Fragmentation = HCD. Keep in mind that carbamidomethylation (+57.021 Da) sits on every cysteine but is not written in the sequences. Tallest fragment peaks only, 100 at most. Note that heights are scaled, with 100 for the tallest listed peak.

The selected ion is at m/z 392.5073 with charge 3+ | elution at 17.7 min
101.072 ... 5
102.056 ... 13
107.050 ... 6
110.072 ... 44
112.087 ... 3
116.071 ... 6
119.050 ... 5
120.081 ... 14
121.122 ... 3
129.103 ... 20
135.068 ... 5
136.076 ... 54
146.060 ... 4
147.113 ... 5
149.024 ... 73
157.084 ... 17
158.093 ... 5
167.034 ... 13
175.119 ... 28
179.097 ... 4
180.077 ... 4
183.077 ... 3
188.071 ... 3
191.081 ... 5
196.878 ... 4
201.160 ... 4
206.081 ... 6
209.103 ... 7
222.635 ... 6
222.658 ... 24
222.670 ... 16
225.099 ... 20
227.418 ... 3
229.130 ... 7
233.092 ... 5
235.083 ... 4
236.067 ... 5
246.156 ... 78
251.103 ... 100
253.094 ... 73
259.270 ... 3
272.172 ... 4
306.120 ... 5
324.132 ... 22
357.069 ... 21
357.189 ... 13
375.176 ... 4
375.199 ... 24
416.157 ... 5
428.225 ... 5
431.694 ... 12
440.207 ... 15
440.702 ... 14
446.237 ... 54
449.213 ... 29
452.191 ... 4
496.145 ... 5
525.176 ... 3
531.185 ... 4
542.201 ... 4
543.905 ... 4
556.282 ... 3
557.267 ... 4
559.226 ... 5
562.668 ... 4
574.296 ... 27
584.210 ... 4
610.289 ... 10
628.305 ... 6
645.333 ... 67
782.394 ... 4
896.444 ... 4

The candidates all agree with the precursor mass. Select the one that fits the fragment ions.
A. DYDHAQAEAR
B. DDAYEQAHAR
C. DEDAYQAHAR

Answer: A, DYDHAQAEAR. Ion types: b and y; matched: 9 for A, 2 for B and 2 for C.

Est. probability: 0.99
Ions assigned: {"y1": 175.119, "y2": 246.156, "y3": 375.199, "y4": 446.237, "y5": 574.296, "y6": 645.333, "y7": 782.394, "y8^2": 449.213, "b4": 531.185, "y1-NH3": 158.093, "y2-NH3": 229.130, "y3-H2O": 357.189, "y3-H2O^2": 179.097, "y4-H2O": 428.225, "y5-H2O": 556.282, "y5-NH3": 557.267, "y6-NH3": 628.305, "y8-H2O^2": 440.207, "y8-NH3^2": 440.702, "b5-H2O": 584.210, "a2": 251.103, "internal HA": 209.103, "internal DH-CO": 225.099, "internal DH": 253.094, "internal DHA": 324.132, "internal YDH": 416.157, "internal DHAQ": 452.191, "imm. Q": 101.072, "imm. E": 102.056, "imm. H": 110.072, "imm. R-NH3": 112.087, "imm. Y": 136.076}